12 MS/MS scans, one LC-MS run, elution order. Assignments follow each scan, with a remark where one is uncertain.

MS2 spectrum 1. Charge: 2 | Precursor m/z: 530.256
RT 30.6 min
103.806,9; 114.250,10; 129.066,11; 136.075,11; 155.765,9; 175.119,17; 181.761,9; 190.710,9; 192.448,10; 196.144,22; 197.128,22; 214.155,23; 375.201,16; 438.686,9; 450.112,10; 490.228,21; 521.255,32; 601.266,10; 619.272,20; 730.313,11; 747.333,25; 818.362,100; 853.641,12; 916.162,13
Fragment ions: y1 = 175.119 | a2 = 214.155 | y3 = 375.201 | y4 = 490.228 | precursor-H2O²⁺ = 521.255 | y5-H2O = 601.266 | y5 = 619.272 | y6-NH3 = 730.313 | y6 = 747.333 | y7 = 818.362
Putative IDs:
1. QIAQQ[Deamidated]DAER - 0.95
Precursor neutral mass: 1058.497 Da

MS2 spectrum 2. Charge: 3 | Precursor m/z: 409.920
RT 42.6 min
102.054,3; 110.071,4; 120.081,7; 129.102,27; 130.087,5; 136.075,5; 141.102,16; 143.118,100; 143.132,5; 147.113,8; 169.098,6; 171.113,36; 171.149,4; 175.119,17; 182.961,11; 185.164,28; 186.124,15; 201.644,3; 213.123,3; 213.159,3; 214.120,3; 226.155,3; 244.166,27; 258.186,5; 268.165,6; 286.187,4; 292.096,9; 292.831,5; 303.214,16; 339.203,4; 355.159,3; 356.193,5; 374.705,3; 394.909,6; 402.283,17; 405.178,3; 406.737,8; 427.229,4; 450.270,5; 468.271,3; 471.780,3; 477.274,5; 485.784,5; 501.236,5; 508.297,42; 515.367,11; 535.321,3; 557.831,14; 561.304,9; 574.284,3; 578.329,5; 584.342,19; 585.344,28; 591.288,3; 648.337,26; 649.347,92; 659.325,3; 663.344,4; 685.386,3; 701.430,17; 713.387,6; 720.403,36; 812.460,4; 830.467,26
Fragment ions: imm(E) = 102.054 | y1 = 175.119 | a2 = 185.164 | y3²⁺ = 201.644 | b2 = 213.159 | y4²⁺ = 258.186 | y2-NH3 = 286.187 | y2 = 303.214 | y8³⁺ = 339.203 | y3 = 402.283 | y7-H2O²⁺ = 406.737 | y8²⁺ = 508.297 | y4 = 515.367 | y9²⁺ = 557.831 | b5 = 584.342 | a6 = 685.386 | y6 = 701.430 | b6 = 713.387 | y7-H2O = 812.460 | y7 = 830.467
Putative IDs:
1. LVK[Carbamidomethyl]EGELVKR - 0.75
Precursor neutral mass: 1226.738 Da

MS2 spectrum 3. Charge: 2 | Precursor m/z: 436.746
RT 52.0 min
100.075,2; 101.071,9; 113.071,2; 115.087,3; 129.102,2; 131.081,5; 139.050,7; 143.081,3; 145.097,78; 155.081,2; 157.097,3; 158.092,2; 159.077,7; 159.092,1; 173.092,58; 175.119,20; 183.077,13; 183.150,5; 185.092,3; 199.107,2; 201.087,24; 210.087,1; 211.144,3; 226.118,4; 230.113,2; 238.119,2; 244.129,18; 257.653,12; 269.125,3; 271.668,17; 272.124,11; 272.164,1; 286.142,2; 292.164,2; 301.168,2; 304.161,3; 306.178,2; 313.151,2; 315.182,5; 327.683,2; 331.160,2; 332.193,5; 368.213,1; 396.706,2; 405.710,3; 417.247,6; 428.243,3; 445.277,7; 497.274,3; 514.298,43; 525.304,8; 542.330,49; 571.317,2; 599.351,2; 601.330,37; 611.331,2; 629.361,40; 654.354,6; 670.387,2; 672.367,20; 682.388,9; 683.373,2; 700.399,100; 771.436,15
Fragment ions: int(AA-CO) = 115.087 | int(AS-CO) = 131.081 | int(AA) = 143.081 | a2 = 145.097 | b2-H2O = 155.081 | int(SP-CO) = 157.097 | int(AS) = 159.077 | b2 = 173.092 | int(PI-CO) = 183.150 | int(SP) = 185.092 | int(PI) = 211.144 | b3-H2O = 226.118 | int(AAS) = 230.113 | b3 = 244.129 | y4²⁺ = 271.668 | y5-H2O²⁺ = 306.178 | b4-H2O = 313.151 | y5²⁺ = 315.182 | b4 = 331.160 | y2 = 332.193 | y3 = 445.277 | y4-NH3 = 525.304 | y4 = 542.330 | y5 = 629.361 | y6-H2O = 682.388 | y6-NH3 = 683.373 | y6 = 700.399 | y7 = 771.436
Putative IDs:
1. TAASPIE[Methyl]R[Methyl] - 0.90
Precursor neutral mass: 871.477 Da

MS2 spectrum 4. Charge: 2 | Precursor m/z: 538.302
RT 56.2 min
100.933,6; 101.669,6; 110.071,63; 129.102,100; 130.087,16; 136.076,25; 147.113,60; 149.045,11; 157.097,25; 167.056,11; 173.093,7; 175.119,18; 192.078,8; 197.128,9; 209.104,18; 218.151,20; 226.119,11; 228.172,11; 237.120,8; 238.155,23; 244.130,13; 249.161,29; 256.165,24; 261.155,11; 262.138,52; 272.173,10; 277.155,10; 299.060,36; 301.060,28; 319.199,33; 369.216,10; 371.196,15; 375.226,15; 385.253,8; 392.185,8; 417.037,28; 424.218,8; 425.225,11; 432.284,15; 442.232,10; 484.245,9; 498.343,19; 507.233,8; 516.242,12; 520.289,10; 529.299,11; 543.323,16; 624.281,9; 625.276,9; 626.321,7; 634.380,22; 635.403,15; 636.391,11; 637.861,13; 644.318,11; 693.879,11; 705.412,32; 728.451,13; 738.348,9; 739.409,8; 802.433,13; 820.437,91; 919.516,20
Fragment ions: a1 = 129.102 | y1-NH3 = 130.087 | y1 = 147.113 | b1 = 157.097 | int(AT) = 173.093 | y2 = 218.151 | a2 = 228.172 | b2-H2O = 238.155 | b2 = 256.165 | y3 = 319.199 | b3 = 371.196 | b4-H2O = 424.218 | y4 = 432.284 | b4 = 442.232 | precursor-H2O²⁺ = 529.299 | b6-H2O = 626.321 | y6 = 634.380 | b6 = 644.318 | y7 = 705.412 | b7-H2O = 739.409 | y8-H2O = 802.433 | y8 = 820.437 | y9 = 919.516
Putative IDs:
1. [Formyl]-KVDATTITAK - 0.90
Precursor neutral mass: 1074.589 Da

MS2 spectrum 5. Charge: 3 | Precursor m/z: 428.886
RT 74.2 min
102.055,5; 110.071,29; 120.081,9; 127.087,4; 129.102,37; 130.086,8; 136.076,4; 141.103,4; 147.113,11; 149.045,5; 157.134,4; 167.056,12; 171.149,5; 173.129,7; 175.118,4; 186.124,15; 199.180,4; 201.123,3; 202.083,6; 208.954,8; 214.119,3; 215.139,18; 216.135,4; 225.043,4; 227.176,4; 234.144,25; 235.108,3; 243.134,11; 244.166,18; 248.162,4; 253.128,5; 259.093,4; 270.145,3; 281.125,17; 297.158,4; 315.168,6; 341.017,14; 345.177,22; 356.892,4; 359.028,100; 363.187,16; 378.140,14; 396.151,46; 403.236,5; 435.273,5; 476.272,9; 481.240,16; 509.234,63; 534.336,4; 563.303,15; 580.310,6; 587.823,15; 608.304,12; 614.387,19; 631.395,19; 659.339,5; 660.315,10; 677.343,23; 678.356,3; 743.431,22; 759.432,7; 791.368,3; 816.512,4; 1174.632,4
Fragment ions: imm(E) = 102.055 | imm(H) = 110.071 | y1-H2O = 129.102 | y1-NH3 = 130.086 | y1 = 147.113 | int(SI-CO) = 173.129 | int(VN-CO) = 186.124 | int(SI) = 201.123 | int(NS) = 202.083 | int(VN) = 214.119 | int(IE-CO) = 215.139 | y2-H2O = 216.135 | y2 = 234.144 | int(IE) = 243.134 | a2 = 253.128 | int(E[Methyl]D) = 259.093 | b2 = 281.125 | int(NSI-H2O) = 297.158 | int(NSI) = 315.168 | y3-H2O = 345.177 | y3 = 363.187 | b3-H2O = 378.140 | b3 = 396.151 | y4 = 476.272 | a4 = 481.240 | b4 = 509.234 | y5 = 563.303 | a5 = 580.310 | b5 = 608.304 | y6-H2O = 659.339 | y6-NH3 = 660.315 | y6 = 677.343 | b7-H2O = 791.368
Putative IDs:
1. HE[Methyl]DLVNSIESK - 0.90
Precursor neutral mass: 1283.636 Da

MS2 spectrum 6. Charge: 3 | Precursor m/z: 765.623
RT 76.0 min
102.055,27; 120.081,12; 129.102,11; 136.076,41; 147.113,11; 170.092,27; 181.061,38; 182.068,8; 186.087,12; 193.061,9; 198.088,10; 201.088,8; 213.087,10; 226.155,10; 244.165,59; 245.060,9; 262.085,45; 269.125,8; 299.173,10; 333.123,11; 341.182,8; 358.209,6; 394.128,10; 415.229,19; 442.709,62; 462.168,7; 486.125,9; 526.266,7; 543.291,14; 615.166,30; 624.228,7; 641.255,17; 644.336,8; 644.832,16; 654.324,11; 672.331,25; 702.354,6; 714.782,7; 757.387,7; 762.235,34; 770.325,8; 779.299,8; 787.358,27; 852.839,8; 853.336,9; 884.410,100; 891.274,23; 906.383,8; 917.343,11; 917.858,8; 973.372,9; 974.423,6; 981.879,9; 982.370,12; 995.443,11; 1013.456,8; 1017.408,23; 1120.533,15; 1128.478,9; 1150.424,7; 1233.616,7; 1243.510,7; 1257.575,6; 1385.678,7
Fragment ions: imm(E) = 102.055 | imm(F) = 120.081 | y1-H2O = 129.102 | imm(Y) = 136.076 | y1 = 147.113 | int(QG) = 186.087 | b2-CH4SO = 198.088 | int(AE) = 201.088 | int(PD) = 213.087 | y2-H2O = 226.155 | y2 = 244.165 | b2-NH3 = 245.060 | b2 = 262.085 | b3-CH4SO = 269.125 | b3 = 333.123 | y3-NH3 = 341.182 | y3 = 358.209 | int(YDD) = 394.128 | y4 = 415.229 | y8²⁺ = 442.709 | b4 = 462.168 | y5-NH3 = 526.266 | y5 = 543.291 | int(PDEQGN) = 641.255 | y6-H2O = 654.324 | y6 = 672.331 | y7-NH3 = 770.325 | y13²⁺ = 779.299 | y7 = 787.358 | y14²⁺ = 852.839 | y14²⁺ M+1 = 853.336 | y8 = 884.410 | y16-NH3²⁺ = 973.372 | y16²⁺ = 981.879 | y9-H2O = 995.443 | y9 = 1013.456 | y17²⁺ = 1017.408 | y10 = 1128.478 | y11 = 1243.510
Putative IDs:
1. NM[Oxidation]AEEFEYDDEPDEQGNPK and a sodium ion in place of a proton (+21.982 Da), position not fixed by the fragments - 0.90
Precursor neutral mass: 2293.847 Da

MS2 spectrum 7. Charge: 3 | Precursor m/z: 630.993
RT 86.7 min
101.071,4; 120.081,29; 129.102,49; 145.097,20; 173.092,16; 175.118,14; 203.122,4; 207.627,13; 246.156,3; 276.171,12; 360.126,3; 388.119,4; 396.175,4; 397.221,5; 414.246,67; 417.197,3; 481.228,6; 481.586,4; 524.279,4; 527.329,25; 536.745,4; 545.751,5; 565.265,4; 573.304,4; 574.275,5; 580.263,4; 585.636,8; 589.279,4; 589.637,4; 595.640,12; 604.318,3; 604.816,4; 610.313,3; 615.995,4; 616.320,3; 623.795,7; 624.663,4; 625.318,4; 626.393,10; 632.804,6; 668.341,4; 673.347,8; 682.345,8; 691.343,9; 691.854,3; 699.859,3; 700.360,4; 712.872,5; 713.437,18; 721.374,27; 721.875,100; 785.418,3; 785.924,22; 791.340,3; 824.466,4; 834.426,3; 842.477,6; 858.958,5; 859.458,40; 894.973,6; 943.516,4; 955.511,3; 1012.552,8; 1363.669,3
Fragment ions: imm(F) = 120.081 | a2 = 145.097 | b2 = 173.092 | y1 = 175.118 | y4²⁺ = 207.627 | y2 = 246.156 | int(PHE[Cation:Al]) = 388.119 | y4-NH3 = 397.221 | y4 = 414.246 | int(TESV) = 417.197 | y5 = 527.329 | precursor-NH3³⁺ = 625.318 | y6 = 626.393 | y7 = 713.437 | y8-H2O = 824.466 | y8 = 842.477 | y9 = 943.516
Putative IDs:
1. TAFKPHELTESVLPAAR plus an aluminium ion in place of three protons (+23.958 Da), site not determined - 0.90
Precursor neutral mass: 1889.957 Da

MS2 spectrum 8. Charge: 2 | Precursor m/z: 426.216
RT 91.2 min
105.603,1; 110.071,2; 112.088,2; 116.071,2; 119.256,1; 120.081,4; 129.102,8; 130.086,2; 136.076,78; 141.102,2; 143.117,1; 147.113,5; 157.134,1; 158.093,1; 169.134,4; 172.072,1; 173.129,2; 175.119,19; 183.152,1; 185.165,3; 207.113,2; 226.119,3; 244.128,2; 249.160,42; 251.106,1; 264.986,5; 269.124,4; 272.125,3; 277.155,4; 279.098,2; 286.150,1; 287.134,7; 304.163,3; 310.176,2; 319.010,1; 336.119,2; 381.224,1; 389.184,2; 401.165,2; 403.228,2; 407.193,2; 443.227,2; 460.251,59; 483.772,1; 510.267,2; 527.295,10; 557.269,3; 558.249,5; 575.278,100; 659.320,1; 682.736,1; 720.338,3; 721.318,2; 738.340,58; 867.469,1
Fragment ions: imm(R-NH3) = 112.088 | imm(Y) = 136.076 | y1-NH3 = 158.093 | y1 = 175.119 | a2 = 249.160 | int(DGV) = 272.125 | b2 = 277.155 | int(YD) = 279.098 | y2-H2O = 286.150 | y2-NH3 = 287.134 | y2 = 304.163 | int(YDG) = 336.119 | int(DGVE) = 401.165 | y3 = 403.228 | y4-NH3 = 443.227 | y4 = 460.251 | y5-H2O = 557.269 | y5-NH3 = 558.249 | y5 = 575.278 | y6-H2O = 720.338 | y6-NH3 = 721.318 | y6 = 738.340
Putative IDs:
1. LYDGVER - 0.99
Precursor neutral mass: 850.417 Da

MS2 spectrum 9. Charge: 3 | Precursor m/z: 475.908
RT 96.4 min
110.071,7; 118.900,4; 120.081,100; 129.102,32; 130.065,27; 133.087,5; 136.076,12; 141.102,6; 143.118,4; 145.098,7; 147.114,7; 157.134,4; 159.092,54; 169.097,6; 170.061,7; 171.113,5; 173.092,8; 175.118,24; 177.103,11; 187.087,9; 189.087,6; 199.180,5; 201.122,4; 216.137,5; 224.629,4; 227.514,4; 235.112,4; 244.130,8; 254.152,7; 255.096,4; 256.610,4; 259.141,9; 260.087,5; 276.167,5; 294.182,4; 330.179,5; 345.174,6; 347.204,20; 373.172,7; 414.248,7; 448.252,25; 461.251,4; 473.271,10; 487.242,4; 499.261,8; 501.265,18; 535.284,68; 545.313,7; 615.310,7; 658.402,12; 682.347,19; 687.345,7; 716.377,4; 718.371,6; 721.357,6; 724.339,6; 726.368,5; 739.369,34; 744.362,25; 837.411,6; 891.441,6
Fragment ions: imm(F) = 120.081 | int(GL-CO) = 143.118 | int(TA-CO) = 145.098 | imm(W) = 159.092 | int(GL) = 171.113 | int(TA) = 173.092 | y1 = 175.118 | int(ST) = 189.087 | a2 = 216.137 | y4²⁺ = 224.629 | b2 = 244.130 | y2-NH3 = 259.141 | int(DSG) = 260.087 | y2 = 276.167 | y3-NH3 = 330.179 | y3 = 347.204 | int(DSGL) = 373.172 | y4 = 448.252 | a5 = 473.271 | b5 = 501.265 | y5 = 535.284 | y6 = 682.347 | b6 = 687.345 | a7 = 716.377 | y7-H2O = 721.357 | y7 = 739.369 | b7 = 744.362 | b8 = 891.441
Putative IDs:
1. KDSGLWGFSTATR - 0.99
Precursor neutral mass: 1424.702 Da

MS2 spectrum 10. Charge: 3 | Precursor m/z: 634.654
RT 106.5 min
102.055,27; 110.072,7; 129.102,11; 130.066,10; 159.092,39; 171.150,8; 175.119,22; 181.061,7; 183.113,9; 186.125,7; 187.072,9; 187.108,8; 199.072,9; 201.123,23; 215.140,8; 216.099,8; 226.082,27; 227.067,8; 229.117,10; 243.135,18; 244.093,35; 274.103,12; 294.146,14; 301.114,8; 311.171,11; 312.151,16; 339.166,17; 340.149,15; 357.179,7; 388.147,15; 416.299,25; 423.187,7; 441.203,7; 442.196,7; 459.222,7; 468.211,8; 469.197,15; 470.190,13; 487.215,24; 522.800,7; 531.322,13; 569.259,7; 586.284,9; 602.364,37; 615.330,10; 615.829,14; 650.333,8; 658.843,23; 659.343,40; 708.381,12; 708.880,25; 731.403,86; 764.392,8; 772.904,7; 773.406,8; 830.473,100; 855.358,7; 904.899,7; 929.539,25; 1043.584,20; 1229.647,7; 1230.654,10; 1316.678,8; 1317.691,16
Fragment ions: a1 = 102.055 | y1 = 175.119 | int(GE) = 187.072 | int(VS) = 187.108 | int(EV-CO) = 201.123 | int(LE-CO) = 215.140 | a2 = 216.099 | b2-H2O = 226.082 | b2-NH3 = 227.067 | int(EV) = 229.117 | int(LE) = 243.135 | b2 = 244.093 | int(SGE) = 274.103 | int(GEN) = 301.114 | b3-H2O = 339.166 | b3-NH3 = 340.149 | b3 = 357.179 | int(SGEN) = 388.147 | y3 = 416.299 | b4-H2O = 468.211 | b4-NH3 = 469.197 | y4 = 531.322 | y5 = 602.364 | y11²⁺ = 615.330 | y11²⁺ M+1 = 615.829 | y12-NH3²⁺ = 650.333 | y12²⁺ = 658.843 | y12²⁺ M+1 = 659.343 | y13²⁺ = 708.381 | y13²⁺ M+1 = 708.880 | y6 = 731.403 | y14-NH3²⁺ = 764.392 | y14²⁺ = 772.904 | y14²⁺ M+1 = 773.406 | y7 = 830.473 | y8 = 929.539 | y9 = 1043.584 | y11 = 1229.647 | y11 M+1 = 1230.654 | y12 = 1316.678 | y12 M+1 = 1317.691
Putative IDs:
1. ENLEVSGENVVEADLKR with an M+1 precursor - 0.75
Precursor neutral mass: 1900.940 Da (M+1 peak)

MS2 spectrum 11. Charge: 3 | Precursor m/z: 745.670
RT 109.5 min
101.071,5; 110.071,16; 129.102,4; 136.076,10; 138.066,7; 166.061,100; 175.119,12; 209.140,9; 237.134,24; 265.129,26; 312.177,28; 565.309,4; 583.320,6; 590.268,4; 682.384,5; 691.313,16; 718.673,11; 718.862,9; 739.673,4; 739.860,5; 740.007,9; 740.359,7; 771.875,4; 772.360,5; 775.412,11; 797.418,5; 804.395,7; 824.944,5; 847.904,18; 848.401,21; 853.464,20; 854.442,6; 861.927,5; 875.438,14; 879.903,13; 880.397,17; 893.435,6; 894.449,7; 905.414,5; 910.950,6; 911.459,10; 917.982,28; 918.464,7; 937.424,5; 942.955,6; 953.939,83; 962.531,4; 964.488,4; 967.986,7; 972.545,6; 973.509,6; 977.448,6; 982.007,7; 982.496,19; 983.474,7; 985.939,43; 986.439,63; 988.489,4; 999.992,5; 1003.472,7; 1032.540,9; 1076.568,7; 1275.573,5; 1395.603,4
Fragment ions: imm(H) = 110.071 | imm(Y) = 136.076 | a1 = 138.066 | b1 = 166.061 | y1 = 175.119 | a2 = 237.134 | b2 = 265.129 | precursor-H2O³⁺ = 739.673 | y11-CH4SO²⁺ = 739.860 | precursor-NH3³⁺ = 740.007 | y11-CH4SO²⁺ M+1 = 740.359 | y11²⁺ = 771.875 | y13-CH4SO²⁺ = 847.904 | y13-CH4SO²⁺ M+1 = 848.401 | y13²⁺ = 879.903 | y13²⁺ M+1 = 880.397 | y14-CH4SO²⁺ = 905.414 | y14²⁺ = 937.424 | y15-CH4SO²⁺ = 953.939 | y15²⁺ = 985.939 | y15²⁺ M+1 = 986.439
Putative IDs:
1. [Formyl]-HVPDSEWPRDYEFM[Oxidation]NIR - 0.30
2. [Formyl]-HVPDSEW[Oxidation]PRDYEFMNIR - 0.05
Precursor neutral mass: 2233.988 Da

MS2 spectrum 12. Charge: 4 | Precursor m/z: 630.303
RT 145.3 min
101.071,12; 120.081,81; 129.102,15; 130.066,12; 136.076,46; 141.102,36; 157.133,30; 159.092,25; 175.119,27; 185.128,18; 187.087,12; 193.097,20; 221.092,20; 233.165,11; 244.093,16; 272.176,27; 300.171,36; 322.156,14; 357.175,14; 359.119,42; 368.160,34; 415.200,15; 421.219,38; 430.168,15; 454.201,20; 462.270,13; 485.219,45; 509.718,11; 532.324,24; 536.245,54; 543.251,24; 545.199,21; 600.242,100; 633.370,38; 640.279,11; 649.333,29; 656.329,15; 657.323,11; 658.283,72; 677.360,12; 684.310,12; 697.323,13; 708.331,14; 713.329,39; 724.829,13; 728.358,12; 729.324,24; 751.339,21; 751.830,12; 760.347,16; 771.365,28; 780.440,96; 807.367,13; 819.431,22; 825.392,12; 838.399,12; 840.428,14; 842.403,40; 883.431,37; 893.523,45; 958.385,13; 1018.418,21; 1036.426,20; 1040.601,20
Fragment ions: imm(Q) = 101.071 | imm(Y) = 136.076 | imm(W) = 159.092 | y1 = 175.119 | a2 = 272.176 | b2 = 300.171 | y2 = 322.156 | int(QDI) = 357.175 | int(DQD) = 359.119 | b3 = 415.200 | y3-CH4SO = 421.219 | y3 = 485.219 | y8-H2O²⁺ = 509.718 | y4-CH4SO = 536.245 | b4 = 543.251 | int(WDQD) = 545.199 | y4 = 600.242 | b5-H2O = 640.279 | y5-CH4SO = 649.333 | b5 = 658.283 | y5 = 713.329 | b6 = 771.365 | y7-CH4SO = 819.431 | b7 = 842.403 | y7 = 883.431 | y8-H2O = 1018.418 | y8 = 1036.426
Putative IDs:
1. LWDQDIAIAGTGQIEGLLDYM[Oxidation]R plus an aluminium ion in place of three protons (+23.958 Da), site not determined - 0.90
Precursor neutral mass: 2517.183 Da

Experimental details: The sample analysed here came from Saccharomyces cerevisiae. Recorded for this sample: material: mitochondria. The protease here was trypsin. Run on Orbitrap Exploris 480.